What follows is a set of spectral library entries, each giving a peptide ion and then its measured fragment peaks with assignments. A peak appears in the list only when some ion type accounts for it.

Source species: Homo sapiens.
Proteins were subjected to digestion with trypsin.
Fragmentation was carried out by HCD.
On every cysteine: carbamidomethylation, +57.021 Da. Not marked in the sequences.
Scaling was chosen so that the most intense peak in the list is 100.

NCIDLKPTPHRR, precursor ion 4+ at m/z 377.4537
    110.07|17 "Imm-H"
    112.09|3 "Imm-R-NH3"
    133.04|8 "Imm-C(cam)"
    171.11|5 "internal PT-CO"
    175.12|26 "y1"
    199.11|4 "internal PT"
    201.12|12 "internal ID-CO"
    229.12|3 "internal ID"
    242.19|4 "internal LK"
    255.15|5 "y6+++"
    275.08|6 "b2"
    283.17|23 "y4++"
    297.85|4 "y7+++"
    333.69|5 "y5++"
    335.54|13 "y8+++"
    373.21|17 "y6-H2O++"
    373.88|24 "y9+++"
    382.22|100 "y6++"
    411.58|11 "y10+++"
    437.75|3 "y7-NH3++"
    446.27|22 "y7++"
    502.81|16 "y8++"
    548.30|5 "y4-NH3"
    551.31|8 "y9-H2O++"
    560.32|26 "y9++"
    565.33|8 "y4"
    746.40|4 "y6-NH3"
    763.43|3 "y6"
Confidence: very strong, 99%

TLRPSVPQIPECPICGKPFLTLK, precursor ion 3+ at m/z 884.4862
    226.12|15 "internal PQ"
    227.10|10 "internal PE"
    260.20|8 "y2"
    325.19|4 "internal VPQ"
    339.20|8 "internal PQI"
    361.24|5 "y3"
    371.24|8 "b3"
    376.23|9 "b7++"
    387.13|19 "internal PEC"
    440.26|25 "b8++"
    496.79|8 "b9++"
    497.30|9 "b9++ isotope"
    597.27|4 "internal PECPI"
    637.37|31 "y11++"
    654.40|44 "b6"
    689.86|4 "b12++"
    717.39|23 "y12++"
    830.43|74 "y14++"
    879.51|54 "b8"
    886.98|4 "y15++"
    903.56|9 "y8"
    964.59|22 "a9"
    992.59|100 "b9"
    999.52|9 "y17++"
    1218.69|15 "b11"
    1273.74|46 "y11"
    1275.73|10 "y22++"
    1378.73|16 "b12"
    1433.76|5 "y12"
    1659.86|36 "y14"
Confidence: very strong, 99%